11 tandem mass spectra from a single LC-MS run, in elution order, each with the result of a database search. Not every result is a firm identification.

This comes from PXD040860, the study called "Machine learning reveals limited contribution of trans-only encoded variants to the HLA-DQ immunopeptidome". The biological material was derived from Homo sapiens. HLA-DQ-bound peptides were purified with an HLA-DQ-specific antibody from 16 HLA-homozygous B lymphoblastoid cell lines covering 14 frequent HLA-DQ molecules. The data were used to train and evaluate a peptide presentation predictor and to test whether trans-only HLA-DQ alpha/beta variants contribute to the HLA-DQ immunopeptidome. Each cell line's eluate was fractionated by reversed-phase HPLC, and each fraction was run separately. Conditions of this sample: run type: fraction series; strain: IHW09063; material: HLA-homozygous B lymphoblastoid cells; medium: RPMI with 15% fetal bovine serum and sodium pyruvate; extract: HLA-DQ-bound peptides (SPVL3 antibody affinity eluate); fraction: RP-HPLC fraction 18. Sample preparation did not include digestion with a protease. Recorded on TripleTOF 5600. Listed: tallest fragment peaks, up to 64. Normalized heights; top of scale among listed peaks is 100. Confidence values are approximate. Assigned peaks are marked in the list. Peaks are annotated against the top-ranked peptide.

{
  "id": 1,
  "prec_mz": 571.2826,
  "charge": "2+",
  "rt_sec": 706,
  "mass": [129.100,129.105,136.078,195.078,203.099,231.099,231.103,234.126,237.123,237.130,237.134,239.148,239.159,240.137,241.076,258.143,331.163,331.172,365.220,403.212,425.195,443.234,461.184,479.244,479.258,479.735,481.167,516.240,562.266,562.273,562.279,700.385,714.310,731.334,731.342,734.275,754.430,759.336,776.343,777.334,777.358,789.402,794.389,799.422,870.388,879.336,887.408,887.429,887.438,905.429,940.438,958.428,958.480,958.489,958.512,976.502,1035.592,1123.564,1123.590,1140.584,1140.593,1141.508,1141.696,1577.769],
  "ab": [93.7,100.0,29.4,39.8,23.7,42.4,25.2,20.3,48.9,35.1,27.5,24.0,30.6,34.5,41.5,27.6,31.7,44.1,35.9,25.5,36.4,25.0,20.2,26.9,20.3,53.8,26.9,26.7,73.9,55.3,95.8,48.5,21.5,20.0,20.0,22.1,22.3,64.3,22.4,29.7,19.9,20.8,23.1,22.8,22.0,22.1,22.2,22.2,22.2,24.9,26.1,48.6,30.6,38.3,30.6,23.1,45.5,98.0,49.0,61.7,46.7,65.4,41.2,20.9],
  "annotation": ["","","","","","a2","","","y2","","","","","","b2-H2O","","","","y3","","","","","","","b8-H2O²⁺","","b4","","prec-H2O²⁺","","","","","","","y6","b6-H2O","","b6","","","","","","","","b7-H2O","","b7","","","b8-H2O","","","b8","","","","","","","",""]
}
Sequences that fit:
#1 EEEKNFKAF (prob. 0.90)
Molecular formula: C52H76N12O17
Bond coverage: 5 of 8

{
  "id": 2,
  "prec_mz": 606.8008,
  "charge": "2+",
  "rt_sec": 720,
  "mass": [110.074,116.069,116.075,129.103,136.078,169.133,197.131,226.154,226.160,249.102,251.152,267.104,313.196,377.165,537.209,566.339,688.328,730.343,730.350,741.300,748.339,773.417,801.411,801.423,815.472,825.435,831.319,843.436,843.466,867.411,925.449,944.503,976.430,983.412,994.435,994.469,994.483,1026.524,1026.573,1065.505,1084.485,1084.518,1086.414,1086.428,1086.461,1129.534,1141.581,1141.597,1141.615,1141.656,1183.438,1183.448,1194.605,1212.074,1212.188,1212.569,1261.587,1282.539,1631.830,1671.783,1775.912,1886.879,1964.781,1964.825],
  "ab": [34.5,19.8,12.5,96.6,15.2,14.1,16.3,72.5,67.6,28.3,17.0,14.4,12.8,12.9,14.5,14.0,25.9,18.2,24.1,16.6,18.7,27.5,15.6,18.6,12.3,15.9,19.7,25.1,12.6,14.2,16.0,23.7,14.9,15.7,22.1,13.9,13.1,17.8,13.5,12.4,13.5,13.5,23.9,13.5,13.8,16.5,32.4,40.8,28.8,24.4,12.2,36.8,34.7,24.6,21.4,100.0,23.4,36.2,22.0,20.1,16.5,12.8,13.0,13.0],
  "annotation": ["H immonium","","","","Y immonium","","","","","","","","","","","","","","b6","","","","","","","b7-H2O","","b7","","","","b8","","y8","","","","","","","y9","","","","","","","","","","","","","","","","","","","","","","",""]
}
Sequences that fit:
#1 KTFSEHLTSY (prob. 0.90)
Molecular formula: C55H81N13O18
Bond coverage: 5 of 9

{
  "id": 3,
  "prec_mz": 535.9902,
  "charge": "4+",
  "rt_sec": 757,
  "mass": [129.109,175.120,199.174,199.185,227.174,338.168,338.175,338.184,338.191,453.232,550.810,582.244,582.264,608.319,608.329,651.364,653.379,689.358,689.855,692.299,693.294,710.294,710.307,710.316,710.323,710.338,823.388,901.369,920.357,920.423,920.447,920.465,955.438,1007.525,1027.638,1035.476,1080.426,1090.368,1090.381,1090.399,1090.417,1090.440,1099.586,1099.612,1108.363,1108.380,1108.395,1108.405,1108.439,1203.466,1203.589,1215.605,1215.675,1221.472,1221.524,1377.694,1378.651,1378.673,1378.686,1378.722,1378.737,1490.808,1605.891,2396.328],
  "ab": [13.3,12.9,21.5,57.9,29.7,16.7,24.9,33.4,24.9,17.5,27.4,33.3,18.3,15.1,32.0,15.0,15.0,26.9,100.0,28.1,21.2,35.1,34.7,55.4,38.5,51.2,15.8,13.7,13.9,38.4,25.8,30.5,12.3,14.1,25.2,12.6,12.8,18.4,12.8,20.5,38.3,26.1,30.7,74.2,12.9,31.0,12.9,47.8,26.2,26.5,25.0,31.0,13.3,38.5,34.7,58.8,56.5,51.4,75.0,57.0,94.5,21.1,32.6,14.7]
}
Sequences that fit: unassigned

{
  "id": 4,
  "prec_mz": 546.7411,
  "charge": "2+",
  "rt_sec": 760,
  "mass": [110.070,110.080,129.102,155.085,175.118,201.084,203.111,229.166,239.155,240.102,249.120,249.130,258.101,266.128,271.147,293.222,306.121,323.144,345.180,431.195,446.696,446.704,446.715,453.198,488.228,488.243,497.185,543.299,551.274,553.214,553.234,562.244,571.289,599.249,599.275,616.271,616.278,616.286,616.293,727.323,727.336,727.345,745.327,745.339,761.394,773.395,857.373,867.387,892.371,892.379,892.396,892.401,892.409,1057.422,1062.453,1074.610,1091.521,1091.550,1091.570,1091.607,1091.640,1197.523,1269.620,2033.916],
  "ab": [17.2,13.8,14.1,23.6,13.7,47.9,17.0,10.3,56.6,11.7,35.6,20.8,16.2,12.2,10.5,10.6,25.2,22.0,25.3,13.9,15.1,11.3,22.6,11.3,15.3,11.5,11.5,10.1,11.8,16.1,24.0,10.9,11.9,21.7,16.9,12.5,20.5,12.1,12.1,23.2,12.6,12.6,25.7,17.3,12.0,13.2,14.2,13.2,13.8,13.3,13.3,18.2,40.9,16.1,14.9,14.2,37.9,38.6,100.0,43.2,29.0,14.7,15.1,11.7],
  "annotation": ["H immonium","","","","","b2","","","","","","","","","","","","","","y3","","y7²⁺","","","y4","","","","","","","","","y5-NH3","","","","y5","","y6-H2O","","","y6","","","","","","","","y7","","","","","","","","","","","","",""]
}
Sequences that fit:
#1 AEFEQGHQF (prob. 0.95)
Molecular formula: C49H65N13O16
Bond coverage: 5 of 8

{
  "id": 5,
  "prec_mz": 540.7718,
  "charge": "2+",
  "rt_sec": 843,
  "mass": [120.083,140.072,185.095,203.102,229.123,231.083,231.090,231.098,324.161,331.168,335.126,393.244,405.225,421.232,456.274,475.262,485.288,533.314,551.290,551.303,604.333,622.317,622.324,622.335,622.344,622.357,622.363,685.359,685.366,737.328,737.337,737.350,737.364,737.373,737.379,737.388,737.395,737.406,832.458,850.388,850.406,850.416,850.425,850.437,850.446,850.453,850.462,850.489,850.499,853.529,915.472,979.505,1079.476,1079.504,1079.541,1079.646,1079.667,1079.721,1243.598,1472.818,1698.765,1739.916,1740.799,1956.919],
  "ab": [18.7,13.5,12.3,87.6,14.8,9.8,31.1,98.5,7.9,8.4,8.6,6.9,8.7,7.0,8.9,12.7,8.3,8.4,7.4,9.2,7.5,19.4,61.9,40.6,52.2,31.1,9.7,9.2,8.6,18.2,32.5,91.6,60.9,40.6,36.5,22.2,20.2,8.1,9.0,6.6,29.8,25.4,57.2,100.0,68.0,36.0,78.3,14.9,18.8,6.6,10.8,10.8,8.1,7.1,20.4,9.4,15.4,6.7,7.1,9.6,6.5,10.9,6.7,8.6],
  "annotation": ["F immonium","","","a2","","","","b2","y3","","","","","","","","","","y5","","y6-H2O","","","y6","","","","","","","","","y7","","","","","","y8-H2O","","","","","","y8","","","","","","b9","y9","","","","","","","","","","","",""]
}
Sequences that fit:
#1 TEIDARAGTF (prob. 0.98)
Molecular formula: C46H73N13O17
Bond coverage: 7 of 9

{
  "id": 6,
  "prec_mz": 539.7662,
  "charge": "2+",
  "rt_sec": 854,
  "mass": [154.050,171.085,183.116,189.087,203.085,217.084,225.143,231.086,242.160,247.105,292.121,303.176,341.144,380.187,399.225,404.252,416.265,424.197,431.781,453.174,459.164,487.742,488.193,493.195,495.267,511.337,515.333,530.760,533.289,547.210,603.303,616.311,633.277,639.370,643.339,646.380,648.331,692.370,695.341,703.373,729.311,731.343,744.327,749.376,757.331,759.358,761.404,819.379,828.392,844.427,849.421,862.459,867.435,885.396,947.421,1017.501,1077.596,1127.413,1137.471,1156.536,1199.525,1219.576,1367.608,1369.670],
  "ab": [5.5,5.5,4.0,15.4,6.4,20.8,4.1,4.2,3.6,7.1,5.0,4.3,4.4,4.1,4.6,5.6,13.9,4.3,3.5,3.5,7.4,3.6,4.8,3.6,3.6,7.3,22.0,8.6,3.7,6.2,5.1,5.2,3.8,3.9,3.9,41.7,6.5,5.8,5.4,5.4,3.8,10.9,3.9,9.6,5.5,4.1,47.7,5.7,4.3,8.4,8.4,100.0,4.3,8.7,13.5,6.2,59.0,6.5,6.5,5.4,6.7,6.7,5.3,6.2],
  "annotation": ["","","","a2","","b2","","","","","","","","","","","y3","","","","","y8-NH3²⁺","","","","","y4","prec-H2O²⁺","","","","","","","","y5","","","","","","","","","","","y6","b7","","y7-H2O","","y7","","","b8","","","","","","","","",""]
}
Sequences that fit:
#1 SETDMVRQI (prob. 0.99)
Molecular formula: C43H75N13O17S
Bond coverage: 7 of 8

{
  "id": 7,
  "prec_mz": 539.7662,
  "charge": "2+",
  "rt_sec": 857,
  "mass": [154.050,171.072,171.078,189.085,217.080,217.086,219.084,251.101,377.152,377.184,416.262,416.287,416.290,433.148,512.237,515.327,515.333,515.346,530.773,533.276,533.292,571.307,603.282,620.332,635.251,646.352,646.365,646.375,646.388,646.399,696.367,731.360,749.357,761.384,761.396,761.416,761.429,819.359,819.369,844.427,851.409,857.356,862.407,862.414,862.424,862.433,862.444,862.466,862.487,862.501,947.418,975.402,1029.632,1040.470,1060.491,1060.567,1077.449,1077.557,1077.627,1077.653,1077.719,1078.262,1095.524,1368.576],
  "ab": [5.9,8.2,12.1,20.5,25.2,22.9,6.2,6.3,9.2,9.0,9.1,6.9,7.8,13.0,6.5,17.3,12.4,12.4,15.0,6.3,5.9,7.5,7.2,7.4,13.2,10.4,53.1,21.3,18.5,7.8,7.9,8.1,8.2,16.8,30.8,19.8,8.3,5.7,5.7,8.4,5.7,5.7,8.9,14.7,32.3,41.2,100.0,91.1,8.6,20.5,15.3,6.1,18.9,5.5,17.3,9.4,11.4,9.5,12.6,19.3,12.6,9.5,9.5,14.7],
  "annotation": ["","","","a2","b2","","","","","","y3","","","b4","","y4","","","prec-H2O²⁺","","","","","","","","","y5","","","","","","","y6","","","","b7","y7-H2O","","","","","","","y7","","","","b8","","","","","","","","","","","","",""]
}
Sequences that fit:
#1 SETDMVRQI (prob. 0.99)
Molecular formula: C43H75N13O17S
Bond coverage: 7 of 8

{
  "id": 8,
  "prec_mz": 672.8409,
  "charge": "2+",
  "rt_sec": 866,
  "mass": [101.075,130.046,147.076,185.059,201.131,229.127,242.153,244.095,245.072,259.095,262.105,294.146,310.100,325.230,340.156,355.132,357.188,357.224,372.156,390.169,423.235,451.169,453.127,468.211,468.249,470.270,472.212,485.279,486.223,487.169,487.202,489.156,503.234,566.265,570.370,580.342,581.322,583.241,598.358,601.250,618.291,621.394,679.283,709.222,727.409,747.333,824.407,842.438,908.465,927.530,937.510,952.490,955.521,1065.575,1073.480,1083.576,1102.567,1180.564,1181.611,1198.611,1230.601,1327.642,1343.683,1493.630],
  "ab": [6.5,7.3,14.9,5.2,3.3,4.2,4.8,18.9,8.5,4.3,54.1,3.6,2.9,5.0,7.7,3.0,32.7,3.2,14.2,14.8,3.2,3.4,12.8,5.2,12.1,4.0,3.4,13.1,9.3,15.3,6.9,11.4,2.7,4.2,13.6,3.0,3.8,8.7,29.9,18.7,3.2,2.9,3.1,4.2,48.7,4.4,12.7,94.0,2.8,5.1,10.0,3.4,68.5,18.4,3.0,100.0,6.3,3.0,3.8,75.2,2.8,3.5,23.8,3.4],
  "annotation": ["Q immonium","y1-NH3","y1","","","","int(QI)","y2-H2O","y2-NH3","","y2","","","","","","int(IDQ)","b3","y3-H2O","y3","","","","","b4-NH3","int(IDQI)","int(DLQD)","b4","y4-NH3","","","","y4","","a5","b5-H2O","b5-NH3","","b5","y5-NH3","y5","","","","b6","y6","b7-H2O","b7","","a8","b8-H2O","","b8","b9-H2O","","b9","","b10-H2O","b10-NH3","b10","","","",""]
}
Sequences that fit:
#1 KIDQIEDLQDQ (prob. 0.99)
Molecular formula: C56H93N15O23
Bond coverage: 8 of 10

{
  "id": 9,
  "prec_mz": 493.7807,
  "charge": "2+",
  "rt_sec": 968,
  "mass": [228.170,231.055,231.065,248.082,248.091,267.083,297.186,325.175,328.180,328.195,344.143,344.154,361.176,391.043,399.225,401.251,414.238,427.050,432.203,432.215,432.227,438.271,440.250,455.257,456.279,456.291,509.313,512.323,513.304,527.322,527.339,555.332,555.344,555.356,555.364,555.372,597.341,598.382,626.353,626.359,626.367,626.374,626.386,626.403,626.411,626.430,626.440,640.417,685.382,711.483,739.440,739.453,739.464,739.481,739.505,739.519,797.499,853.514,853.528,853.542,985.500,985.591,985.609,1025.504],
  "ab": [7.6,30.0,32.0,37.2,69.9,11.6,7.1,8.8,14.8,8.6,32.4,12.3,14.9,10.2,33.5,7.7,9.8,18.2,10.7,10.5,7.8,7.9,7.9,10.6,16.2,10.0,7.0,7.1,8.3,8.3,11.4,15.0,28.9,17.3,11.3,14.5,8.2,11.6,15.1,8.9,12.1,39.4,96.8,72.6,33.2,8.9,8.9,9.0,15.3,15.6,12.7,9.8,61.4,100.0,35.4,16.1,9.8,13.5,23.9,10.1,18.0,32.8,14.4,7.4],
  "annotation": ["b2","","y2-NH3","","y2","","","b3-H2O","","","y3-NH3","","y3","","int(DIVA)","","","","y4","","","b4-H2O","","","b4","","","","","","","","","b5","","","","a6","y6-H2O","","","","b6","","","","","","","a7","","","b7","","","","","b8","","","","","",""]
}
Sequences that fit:
#1 KVDIVAIND (prob. 0.95)
Molecular formula: C43H75N11O15
Bond coverage: 6 of 8

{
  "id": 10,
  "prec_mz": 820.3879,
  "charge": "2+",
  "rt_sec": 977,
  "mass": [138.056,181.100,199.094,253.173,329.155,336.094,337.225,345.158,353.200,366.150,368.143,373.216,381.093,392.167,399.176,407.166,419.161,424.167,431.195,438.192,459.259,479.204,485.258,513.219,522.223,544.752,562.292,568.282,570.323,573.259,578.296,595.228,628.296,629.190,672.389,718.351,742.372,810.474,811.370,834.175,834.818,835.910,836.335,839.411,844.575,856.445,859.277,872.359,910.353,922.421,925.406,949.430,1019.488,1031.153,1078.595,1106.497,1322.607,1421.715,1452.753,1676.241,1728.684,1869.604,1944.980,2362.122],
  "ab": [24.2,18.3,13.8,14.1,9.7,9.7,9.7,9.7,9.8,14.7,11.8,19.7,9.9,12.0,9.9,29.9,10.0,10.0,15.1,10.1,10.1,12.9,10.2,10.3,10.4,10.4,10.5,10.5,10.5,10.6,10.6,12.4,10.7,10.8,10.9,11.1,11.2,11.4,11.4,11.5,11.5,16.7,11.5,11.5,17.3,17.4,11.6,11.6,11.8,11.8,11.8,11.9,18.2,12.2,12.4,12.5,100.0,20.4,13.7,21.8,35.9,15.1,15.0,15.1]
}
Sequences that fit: unidentified

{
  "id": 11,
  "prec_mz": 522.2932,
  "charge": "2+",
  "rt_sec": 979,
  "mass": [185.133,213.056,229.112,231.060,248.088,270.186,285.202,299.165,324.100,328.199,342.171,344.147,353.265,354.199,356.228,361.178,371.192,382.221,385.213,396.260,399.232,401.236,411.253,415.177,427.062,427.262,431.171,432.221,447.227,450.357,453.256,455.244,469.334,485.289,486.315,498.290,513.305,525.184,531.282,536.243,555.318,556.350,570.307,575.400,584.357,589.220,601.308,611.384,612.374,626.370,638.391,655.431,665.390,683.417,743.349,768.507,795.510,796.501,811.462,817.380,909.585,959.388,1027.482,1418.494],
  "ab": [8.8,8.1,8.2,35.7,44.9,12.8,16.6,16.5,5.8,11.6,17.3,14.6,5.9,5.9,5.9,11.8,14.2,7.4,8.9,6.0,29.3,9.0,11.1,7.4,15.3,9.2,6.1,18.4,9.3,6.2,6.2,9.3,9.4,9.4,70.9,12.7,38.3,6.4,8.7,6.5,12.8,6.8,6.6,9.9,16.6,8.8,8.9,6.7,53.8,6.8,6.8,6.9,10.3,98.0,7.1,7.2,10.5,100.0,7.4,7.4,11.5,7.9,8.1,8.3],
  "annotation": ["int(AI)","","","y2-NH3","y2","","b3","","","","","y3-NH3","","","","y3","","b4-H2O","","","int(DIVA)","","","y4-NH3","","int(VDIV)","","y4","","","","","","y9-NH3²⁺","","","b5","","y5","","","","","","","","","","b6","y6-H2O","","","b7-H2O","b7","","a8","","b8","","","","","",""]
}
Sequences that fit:
#1 GKVDIVAIND (prob. 0.90)
Molecular formula: C45H78N12O16
Bond coverage: 5 of 9